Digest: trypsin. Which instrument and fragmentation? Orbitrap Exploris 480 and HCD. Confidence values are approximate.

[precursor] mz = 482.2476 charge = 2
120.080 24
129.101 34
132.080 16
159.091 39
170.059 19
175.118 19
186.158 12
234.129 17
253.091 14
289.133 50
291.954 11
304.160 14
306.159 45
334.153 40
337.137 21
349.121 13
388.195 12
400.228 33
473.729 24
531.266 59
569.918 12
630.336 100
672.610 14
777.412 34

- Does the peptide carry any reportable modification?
  No modification to report.

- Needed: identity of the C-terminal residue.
  R (arginine).

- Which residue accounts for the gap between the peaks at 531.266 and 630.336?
  Gap 99.070: valine (V), residue mass 99.068.

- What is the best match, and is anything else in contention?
  WFVMGPAR
Confidence in the match: secure

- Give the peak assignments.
  y1: 175.118
y4: 400.228
y5: 531.266
y6: 630.336
y7: 777.412
b2: 334.153
a2: 306.159
prec-NH3^2+: 473.729
immonium F: 120.080
immonium W: 159.091

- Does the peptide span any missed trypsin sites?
  None.

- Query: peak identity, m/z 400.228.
  The ion y4 accounts for m/z 400.228: the last 4 residues (GPAR), charge 1+.